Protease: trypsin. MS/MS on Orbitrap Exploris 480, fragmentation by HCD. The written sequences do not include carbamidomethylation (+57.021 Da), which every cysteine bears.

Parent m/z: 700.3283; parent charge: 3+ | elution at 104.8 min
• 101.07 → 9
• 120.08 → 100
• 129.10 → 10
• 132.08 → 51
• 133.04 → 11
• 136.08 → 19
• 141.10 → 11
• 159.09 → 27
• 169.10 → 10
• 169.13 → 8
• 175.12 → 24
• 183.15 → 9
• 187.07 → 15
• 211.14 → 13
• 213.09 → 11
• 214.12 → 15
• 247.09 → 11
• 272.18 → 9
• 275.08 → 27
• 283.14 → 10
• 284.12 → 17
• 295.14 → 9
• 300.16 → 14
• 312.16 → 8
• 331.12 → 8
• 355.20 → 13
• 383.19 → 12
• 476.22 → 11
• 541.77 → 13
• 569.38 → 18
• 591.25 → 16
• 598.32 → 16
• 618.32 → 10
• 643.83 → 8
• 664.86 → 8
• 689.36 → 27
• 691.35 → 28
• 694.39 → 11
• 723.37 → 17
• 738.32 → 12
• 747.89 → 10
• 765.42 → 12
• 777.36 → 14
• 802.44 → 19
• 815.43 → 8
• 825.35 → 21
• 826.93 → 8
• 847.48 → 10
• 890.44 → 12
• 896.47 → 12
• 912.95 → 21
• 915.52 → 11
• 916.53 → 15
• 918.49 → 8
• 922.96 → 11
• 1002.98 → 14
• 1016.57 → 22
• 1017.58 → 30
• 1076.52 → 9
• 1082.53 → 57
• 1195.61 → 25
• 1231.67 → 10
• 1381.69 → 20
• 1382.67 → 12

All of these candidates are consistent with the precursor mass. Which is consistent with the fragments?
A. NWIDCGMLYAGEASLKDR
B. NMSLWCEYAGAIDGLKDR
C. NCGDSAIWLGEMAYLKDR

NCGDSAIWLGEMAYLKDR, choice C.

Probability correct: 0.99
Peak assignments:
imm(C(cam)) 133.04
imm(Y) 136.08
imm(W) 159.09
y1 175.12
a2 247.09
b2 275.08
internal LGE 300.16
internal GDSA 331.12
y9(2+) 541.77
y10(2+) 598.32
y11(2+) 691.35
y5 694.39
y12(2+) 747.89
y6 765.42
y14(2+) 826.93
y7 896.47
y16(2+) 912.95
y9 1082.53
y10 1195.61
y11 1381.69
Probable second peptide in the scan: APDVTLLAQLSDR [z=2] - b2 169.10, b3 284.12, b4 383.19, y5 618.32, y6 689.36, y7 802.44, y8 915.52, y9 1016.57